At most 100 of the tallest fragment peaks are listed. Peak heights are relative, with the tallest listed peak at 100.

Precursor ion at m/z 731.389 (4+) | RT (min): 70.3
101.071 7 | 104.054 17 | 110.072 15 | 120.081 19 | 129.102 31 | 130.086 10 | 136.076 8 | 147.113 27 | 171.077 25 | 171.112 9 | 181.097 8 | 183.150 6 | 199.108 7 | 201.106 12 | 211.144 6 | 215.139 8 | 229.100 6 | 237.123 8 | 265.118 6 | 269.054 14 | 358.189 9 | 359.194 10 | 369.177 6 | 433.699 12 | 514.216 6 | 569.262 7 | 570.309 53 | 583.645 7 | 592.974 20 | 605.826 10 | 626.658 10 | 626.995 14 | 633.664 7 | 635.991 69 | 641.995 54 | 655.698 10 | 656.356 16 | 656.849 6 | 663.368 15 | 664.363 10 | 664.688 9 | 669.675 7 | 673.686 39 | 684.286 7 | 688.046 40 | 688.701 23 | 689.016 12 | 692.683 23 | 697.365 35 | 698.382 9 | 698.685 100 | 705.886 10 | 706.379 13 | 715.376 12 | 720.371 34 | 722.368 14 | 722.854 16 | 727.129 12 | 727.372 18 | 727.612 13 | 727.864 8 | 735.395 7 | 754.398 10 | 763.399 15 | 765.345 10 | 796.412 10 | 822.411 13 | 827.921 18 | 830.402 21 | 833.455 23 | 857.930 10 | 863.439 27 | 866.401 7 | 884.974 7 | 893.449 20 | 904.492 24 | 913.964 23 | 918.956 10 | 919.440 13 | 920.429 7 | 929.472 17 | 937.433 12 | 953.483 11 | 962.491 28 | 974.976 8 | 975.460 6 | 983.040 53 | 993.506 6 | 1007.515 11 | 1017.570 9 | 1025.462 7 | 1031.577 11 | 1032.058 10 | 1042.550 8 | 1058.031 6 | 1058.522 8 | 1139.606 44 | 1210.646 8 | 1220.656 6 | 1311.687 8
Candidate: GRQAATSPSRLTVHEGQELALGCLAQTK
Estimated probability: 90%
Alternatives: -
Modifications: none | Theoretical neutral mass: 2921.5141 Da | Matched intensity: 26% | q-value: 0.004 | Source protein: Immunoglobulin superfamily member 8 (Igsf8, Q8R366) | Residues: 162-189 | Species: Mus musculus | Precursor neutral mass: 2921.527 Da | Order taken from the database: G1-V13, H14-E15, G16-Q17, G22-T27
Annotated peaks: 635.991: b18^3; 673.686: b19^3; 697.365: b20^3; 720.371: y7; 129.102: y1-18; 147.113: y1; 904.492: y9; 833.455: y8; 592.974: b17^3; 110.072: Imm-H; 663.368: b13^2; 722.368: y14-17^2; 727.129: precursor-17^4; 953.483: b18^2; 130.086: y1-17; 796.412: b15^2; 359.194: y3-17; 1017.570: y10; 101.071: Imm-Q

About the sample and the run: The sample was sourced from Mus musculus. Sample conditions: strain: C57BL/10J; extract: SDS lysate, MED FASP LysC and trypsin digest. The sample was digested using trypsin. Setup: Q Exactive HF, HCD.